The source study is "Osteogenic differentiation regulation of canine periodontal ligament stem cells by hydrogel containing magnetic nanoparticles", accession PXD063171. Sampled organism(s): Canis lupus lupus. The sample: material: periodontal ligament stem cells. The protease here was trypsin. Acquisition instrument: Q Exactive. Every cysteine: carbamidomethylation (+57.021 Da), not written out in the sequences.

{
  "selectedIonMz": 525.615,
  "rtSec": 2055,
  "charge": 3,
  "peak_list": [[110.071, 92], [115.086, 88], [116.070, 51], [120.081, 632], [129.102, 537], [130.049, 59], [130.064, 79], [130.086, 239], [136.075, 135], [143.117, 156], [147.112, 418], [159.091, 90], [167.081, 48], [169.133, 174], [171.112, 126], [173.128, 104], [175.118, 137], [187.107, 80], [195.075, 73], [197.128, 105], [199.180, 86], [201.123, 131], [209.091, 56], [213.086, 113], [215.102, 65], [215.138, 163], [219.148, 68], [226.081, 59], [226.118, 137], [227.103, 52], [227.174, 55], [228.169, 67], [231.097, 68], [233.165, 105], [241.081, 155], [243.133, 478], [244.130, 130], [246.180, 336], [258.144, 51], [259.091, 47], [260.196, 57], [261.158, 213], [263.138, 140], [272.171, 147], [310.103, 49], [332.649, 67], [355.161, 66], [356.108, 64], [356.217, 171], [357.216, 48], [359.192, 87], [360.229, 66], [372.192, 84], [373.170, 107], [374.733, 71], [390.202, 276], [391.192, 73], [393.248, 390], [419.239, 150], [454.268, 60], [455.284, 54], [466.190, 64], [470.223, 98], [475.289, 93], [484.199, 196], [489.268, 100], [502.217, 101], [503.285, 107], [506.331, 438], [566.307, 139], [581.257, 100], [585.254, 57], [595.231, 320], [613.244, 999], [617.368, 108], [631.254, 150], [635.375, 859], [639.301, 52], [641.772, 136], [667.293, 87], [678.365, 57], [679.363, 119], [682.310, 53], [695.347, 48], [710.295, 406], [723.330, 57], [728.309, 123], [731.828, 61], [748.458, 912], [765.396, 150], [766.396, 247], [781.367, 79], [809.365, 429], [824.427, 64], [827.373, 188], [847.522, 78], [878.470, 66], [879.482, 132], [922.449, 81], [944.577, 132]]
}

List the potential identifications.
EEDKEPVIELFVK
Confidence in the match: very strong

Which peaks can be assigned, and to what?
147.112,y(1)
246.180,y(2)
393.248,y(3)
197.128,y(3) 2+
506.331,y(4)
635.375,y(5)
748.458,y(6)
374.733,y(6) 2+
847.522,y(7)
944.577,y(8)
259.091,b(2)
502.217,b(4)
631.254,b(5)
728.309,b(6)
827.373,b(7)
129.102,y(1)-H2O
130.086,y(1)-NH3
228.169,y(2)-H2O
617.368,y(5)-H2O
241.081,b(2)-H2O
356.108,b(3)-H2O
484.199,b(4)-H2O
613.244,b(5)-H2O
710.295,b(6)-H2O
809.365,b(7)-H2O
922.449,b(8)-H2O
231.097,a(2)
209.091,EP-H2O internal
215.138,IE-CO internal
227.103,EP internal
233.165,LF-CO internal
243.133,IE internal
244.130,DK internal
258.144,KE internal
261.158,LF internal
355.161,EDK-H2O internal
356.217,IEL internal
360.229,LFV internal
372.192,ELF-H2O internal
373.170,EDK internal
390.202,ELF internal
455.284,VIEL internal
470.223,DKEP internal
489.268,ELFV internal
503.285,IELF internal
120.081,imm(F)

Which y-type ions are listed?
y1, y2, y3, y4, y5, y6, y7 and y8.

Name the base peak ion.
The peak at m/z 613.244 belongs to b(5)-H2O, i.e. the first 5 residues (EEDKE), charge 1+ after loss of water.

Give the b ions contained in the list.
b2, b4, b5, b6 and b7.